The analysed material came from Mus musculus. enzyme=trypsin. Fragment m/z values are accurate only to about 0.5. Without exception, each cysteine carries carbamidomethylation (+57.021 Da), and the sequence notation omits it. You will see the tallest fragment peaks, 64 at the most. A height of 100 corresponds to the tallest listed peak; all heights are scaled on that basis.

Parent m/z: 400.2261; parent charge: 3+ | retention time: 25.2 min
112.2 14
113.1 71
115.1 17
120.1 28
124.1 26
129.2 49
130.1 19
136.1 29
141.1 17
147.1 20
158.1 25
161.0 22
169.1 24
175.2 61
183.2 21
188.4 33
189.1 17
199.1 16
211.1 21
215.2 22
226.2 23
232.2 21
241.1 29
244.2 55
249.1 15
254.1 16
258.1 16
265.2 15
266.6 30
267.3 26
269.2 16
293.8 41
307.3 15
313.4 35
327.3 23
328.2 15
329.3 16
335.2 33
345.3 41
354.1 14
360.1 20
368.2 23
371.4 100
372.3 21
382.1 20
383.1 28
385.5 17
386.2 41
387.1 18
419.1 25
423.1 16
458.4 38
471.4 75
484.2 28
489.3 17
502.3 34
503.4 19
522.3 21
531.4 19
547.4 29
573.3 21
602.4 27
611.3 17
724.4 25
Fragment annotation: y1 +R = 175.2, y2 +G = 232.2, y3 +L = 345.3, y4 +I = 458.4, y5 +D = 573.3, y7++ +RD = 423.1, y8++ +P = 471.4, b2 +TR = 258.1, b6++ = 371.4, b8++ +IL = 484.2, a3 or y3-H2O = 327.3
Sequence: TRPRDDILGR
How sure: near certain, 99%
Modified residues: none
Chemical formula: C49H87N19O16
Error: -1.1 ppm
Share of listed intensity explained: 25%
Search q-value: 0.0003
Order not shown by the fragments: T1-R2, R4-D5